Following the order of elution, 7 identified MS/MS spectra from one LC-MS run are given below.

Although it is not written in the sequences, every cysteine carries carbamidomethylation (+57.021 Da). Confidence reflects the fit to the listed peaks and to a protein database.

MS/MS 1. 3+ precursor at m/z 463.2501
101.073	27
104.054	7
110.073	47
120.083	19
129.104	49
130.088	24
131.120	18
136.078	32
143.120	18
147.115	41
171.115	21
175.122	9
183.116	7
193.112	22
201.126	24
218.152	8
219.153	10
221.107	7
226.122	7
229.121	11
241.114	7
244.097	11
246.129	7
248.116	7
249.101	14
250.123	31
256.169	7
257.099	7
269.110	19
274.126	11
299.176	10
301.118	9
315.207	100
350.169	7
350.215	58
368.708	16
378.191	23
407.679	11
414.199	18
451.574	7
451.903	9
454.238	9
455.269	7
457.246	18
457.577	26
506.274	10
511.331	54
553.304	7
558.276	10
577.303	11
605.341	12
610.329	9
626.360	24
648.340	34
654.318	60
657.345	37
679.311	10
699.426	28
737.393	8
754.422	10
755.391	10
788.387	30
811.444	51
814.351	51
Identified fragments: 147.115: y_1 +K; 506.274: y_4 +EMV; 605.341: y_5 +V; 130.088: y_1-NH3; 248.116: b_2-H2O; 249.101: b_2-NH3; 101.073: a_1; 457.246: precursor-H2O+++; 104.054: imm M; 110.073: imm H; 120.083: imm F; 457.577: precursor-H2O+++ isotope
Candidate: QHQFNKVEMVK
Reliability: 90%

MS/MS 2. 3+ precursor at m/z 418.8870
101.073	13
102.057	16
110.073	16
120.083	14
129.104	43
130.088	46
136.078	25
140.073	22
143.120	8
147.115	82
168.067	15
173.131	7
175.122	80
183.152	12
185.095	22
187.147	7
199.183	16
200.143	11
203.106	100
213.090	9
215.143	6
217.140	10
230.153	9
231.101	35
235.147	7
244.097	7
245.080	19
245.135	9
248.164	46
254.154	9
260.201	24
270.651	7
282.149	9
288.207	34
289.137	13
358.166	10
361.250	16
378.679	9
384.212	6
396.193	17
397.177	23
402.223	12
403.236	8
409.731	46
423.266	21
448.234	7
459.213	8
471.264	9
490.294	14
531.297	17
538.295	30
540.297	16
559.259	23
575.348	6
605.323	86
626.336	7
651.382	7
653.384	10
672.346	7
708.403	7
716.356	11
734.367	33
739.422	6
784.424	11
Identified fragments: 175.122: y_1 +R; 288.207: y_2 +L; 403.236: y_3 +D; 540.297: y_4 +H; 270.651: y_4++; 653.384: y_5 +L; 784.424: y_6 +M; 448.234: y_7-NH3++; 101.073: imm Q; 102.057: imm E; 110.073: imm H
Candidate: VNEQMLHDLR
Reliability: 90%
Other contenders: IFYPEDIETK (5%)
Another sequence also explains some of the peaks.

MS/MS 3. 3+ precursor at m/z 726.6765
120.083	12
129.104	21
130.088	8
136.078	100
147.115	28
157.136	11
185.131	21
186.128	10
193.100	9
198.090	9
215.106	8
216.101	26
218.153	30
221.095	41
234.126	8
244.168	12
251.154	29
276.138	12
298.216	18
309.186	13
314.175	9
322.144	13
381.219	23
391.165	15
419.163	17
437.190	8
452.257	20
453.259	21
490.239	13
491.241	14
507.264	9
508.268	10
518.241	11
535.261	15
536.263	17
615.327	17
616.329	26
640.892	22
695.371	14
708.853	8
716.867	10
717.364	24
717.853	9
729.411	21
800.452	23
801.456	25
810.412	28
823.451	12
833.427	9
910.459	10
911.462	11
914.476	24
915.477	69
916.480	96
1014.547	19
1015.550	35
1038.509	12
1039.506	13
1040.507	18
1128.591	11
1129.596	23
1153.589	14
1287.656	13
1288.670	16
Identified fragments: 147.115: y_1 +K; 810.412: y_7; 251.154: b_2 +LH; 833.427: b_7; 129.104: y_1-H2O; 130.088: y_1-NH3; 120.083: imm F
Candidate: LHPLDQECM[+15.9949]DIDFSNLSK
Reliability: 90%

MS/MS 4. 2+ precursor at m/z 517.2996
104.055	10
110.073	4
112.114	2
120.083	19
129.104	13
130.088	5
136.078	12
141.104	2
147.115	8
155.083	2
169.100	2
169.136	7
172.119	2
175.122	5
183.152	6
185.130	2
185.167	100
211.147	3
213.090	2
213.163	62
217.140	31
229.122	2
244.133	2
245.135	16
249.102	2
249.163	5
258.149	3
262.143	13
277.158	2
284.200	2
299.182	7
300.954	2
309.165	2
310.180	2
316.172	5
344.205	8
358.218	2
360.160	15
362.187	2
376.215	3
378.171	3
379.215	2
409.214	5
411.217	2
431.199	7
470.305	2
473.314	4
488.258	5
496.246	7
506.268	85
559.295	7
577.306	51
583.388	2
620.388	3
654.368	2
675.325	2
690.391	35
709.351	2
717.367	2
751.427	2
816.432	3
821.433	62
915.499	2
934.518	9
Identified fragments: 147.115: y_1 +K; 262.143: y_2 +D; 409.214: y_3 +F; 506.268: y_4 +P; 577.306: y_5 +A; 690.391: y_6 +I; 821.433: y_7 +M; 411.217: y_7++; 934.518: y_8 +L; 213.163: b_2 +VL; 344.205: b_3 +M; 129.104: y_1-H2O; 130.088: y_1-NH3; 244.133: y_2-H2O; 488.258: y_4-H2O; 559.295: y_5-H2O; 185.167: a_2; 141.104: int AP-CO; 169.100: int AP; 185.130: int IA; 217.140: int LM-CO; 245.135: int LM; 316.172: int MIA; 358.218: int LMI; 360.160: int PFD; 431.199: int APFD; 104.055: imm M; 120.083: imm F
Candidate: VLMIAPFDK
Reliability: 99%

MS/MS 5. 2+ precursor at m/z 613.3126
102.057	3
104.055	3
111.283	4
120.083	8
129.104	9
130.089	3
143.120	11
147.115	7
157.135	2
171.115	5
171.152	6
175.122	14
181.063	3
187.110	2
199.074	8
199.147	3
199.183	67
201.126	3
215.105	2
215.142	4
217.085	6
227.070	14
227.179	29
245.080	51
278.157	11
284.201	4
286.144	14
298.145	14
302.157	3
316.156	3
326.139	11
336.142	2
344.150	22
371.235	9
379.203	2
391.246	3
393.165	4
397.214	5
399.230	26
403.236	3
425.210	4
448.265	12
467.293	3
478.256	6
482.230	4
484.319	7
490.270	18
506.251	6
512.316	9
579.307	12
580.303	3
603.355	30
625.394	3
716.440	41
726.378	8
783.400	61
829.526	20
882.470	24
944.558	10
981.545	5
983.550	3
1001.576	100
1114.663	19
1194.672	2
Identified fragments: 147.115: y_1 +K; 278.157: y_2 +M; 391.246: y_3 +L; 448.265: y_4 +G; 579.307: y_5 +M; 726.378: y_6 +F; 783.400: y_7 +G; 882.470: y_8 +V; 981.545: y_9 +V; 245.080: b_2 +ED; 344.150: b_3 +V; 129.104: y_1-H2O; 130.089: y_1-NH3; 227.070: b_2-H2O; 326.139: b_3-H2O; 425.210: b_4-H2O; 482.230: b_5-H2O; 102.057: a_1; 217.085: a_2; 316.156: a_3; 302.157: int MGL; 336.142: int GFM; 393.165: int GFMG; 104.055: imm M; 120.083: imm F
Candidate: EDVVGFMGLMK
Reliability: 99%

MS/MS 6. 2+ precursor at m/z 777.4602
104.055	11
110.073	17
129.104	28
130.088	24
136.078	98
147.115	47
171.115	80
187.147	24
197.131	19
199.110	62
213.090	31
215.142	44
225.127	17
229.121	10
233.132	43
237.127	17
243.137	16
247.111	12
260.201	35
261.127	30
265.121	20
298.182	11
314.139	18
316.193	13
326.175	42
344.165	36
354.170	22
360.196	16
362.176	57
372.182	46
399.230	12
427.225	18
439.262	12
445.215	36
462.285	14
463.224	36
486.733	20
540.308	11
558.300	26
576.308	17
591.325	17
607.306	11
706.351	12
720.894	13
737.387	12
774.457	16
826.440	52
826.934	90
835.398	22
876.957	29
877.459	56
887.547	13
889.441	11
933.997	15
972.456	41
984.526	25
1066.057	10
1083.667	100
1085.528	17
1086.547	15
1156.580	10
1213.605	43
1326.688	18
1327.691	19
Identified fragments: 774.457: y_7; 887.547: y_8 +I; 1083.667: y_10 +PV; 243.137: b_2 +EL; 372.182: b_3 +E; 225.127: b_2-H2O; 354.170: b_3-H2O; 215.142: a_2
Candidate: ELEVPVIALSQLSR
Reliability: 90%
Another precursor seems to contribute: TPYTITPDILGALHEDEAMLK (3+), giving 147.115: y_1; 199.110: b_2; 260.201: y_2; 362.176: b_3; 463.224: b_4; 576.308: b_5; 591.325: y_5; 706.351: y_6; 835.398: y_7; 889.441: b_8; 972.456: y_8; 1156.580: y_10; 1213.605: y_11; 1326.688: y_12

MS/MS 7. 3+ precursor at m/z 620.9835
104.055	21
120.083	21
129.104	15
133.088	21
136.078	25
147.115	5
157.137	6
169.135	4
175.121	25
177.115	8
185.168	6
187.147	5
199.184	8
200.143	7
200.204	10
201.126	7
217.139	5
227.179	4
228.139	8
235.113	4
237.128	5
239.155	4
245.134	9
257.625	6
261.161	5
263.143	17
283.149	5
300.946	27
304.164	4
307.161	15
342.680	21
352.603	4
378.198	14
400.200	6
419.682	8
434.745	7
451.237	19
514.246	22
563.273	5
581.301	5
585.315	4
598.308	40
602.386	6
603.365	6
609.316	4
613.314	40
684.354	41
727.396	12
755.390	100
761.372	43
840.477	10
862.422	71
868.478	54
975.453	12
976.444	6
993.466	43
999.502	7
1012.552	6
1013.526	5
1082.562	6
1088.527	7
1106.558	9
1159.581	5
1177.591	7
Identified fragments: 175.121: y_1 +R; 304.164: y_2 +E; 451.237: y_3 +F; 598.308: y_4 +F; 761.372: y_5 +Y; 862.422: y_6 +T; 993.466: y_7 +M; 1106.558: y_8 +L; 1177.591: y_9 +A; 400.200: b_3 +RQD; 514.246: b_4 +N; 257.625: b_4++; 613.314: b_5 +V; 307.161: b_5++; 684.354: b_6 +A; 342.680: b_6++; 755.390: b_7 +A; 378.198: b_7++; 868.478: b_8 +L; 434.745: b_8++; 975.453: y_7-H2O; 976.444: y_7-NH3; 1159.581: y_9-H2O; 1082.562: b_10-H2O; 585.315: a_5; 727.396: a_7; 840.477: a_8; 217.139: int LM-CO; 245.134: int LM; 104.055: imm M; 120.083: imm F; 136.078: imm Y
Candidate: RQDNVAALMTYFFER
Reliability: 99%

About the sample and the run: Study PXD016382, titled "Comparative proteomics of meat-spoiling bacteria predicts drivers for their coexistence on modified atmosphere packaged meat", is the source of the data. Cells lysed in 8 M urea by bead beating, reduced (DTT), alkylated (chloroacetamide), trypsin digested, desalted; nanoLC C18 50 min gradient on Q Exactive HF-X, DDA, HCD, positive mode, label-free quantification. Digestion of the proteins employed trypsin. Fragmentation by HCD; spectra measured on Q Exactive HF-X.